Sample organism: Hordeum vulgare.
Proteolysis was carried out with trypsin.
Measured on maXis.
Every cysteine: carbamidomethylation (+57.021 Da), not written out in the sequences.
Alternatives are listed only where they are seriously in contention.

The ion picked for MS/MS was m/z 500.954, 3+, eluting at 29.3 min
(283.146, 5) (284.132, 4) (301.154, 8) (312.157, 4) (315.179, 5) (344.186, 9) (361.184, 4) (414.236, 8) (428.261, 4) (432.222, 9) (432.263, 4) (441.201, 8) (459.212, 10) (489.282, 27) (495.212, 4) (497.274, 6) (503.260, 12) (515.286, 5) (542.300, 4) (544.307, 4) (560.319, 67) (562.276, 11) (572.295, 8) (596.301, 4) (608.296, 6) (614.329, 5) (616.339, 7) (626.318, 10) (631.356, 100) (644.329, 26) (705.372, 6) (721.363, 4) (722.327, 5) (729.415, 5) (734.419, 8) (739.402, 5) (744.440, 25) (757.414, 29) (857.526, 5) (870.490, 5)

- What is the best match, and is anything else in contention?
    GKDITELLAAGREK (99%)

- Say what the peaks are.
  631.356 is y6, 560.319 is y5, 757.414 is b7, 489.282 is y4, 644.329 is b6, 744.440 is y7, 459.212 is int DITE, 626.318 is b6-H2O, 344.186 is int ITE, 301.154 is b3, 414.236 is b4, 616.339 is a6, 497.274 is b5-H2O, 739.402 is b7-H2O, 614.329 is y6-NH3, 857.526 is y8, 729.415 is a7, 515.286 is b5, 544.307 is y10^2, 432.263 is y3